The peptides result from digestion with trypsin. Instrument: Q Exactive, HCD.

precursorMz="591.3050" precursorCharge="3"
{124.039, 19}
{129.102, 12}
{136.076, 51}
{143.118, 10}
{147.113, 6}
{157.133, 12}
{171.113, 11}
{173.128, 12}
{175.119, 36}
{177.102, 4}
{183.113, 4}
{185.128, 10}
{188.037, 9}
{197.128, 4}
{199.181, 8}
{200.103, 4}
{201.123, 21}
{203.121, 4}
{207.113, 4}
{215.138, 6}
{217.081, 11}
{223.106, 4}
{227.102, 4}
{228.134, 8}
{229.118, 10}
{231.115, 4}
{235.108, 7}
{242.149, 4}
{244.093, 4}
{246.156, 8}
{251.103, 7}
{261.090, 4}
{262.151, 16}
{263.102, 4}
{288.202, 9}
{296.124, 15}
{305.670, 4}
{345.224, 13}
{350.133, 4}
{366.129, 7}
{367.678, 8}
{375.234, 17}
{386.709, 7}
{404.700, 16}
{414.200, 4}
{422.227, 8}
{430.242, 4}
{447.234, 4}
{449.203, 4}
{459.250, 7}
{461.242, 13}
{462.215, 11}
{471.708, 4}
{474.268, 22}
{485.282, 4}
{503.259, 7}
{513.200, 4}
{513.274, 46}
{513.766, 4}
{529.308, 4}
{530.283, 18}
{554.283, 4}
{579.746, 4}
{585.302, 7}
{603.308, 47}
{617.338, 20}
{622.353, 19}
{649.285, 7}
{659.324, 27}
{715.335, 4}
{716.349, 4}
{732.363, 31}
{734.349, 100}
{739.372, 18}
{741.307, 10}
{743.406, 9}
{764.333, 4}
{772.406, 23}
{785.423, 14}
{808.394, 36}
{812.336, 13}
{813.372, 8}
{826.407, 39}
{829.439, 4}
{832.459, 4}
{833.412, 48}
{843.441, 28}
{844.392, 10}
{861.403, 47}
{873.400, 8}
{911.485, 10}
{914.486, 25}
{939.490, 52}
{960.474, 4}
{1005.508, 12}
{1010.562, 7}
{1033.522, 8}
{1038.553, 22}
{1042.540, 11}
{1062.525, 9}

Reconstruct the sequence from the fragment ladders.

The neutral mass of the precursor (m/z 591.3050, 3+) is 1770.893 Da.

Reading from the C-terminal end, the y series starts at water plus a proton (19.018):
y1 175.119: +156.101 = R
y2 246.156: +71.037 = A
y3 345.224: +99.068 = V
y4 474.268: +129.044 = E
y5 603.308: +129.040 = E
y6 734.349: +131.041 = M
y7 833.412: +99.063 = V
y9 1033.522: +200.110 = a gap that fits L/I + S, or T + V (order open)
From the last y ion up to MH+: 738.38 = a gap, left open

b series, reading in from the N-terminus, initial value a proton (1.007):
b? 513.274: +512.267 = a gap, left open
b? 739.372: +226.098 = a gap that fits E + P (order open)
b? 826.407: +87.035 = S
b? 939.490: +113.083 = L/I
b? 1038.553: +99.063 = V

These steps get as far as [gap 512.267][gap 226.098]SLVMEEVAR, leaving the gaps open. L = Leu or Ile.

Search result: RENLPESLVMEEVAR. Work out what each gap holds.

RENL weighs 512.271, for the gap of 512.267.
PE weighs 226.095, for the gap of 226.098.
Its calculated mass is 1770.893 Da, and the precursor gives 1770.893.

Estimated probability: 0.99
Fragment matches: 175.119 is y1, 246.156 is y2, 345.224 is y3, 474.268 is y4, 603.308 is y5, 734.349 is y6, 367.678 is y6^2, 833.412 is y7, 1033.522 is y9, 808.394 is y14^2, 513.274 is b4, 305.670 is b5^2, 739.372 is b6, 826.407 is b7, 939.490 is b8, 1038.553 is b9, 585.302 is b10^2, 404.700 is b7-H2O^2, 461.242 is b8-H2O^2, 485.282 is a4, 1010.562 is a9
Likely interfering peptide: YSDFVEAVEDNQISR (3+), giving 251.103 is b2, 262.151 is y2, 366.129 is b3, 375.234 is y3, 513.200 is b4, 617.338 is y5, 732.363 is y6, 741.307 is b6, 861.403 is y7, 960.474 is y8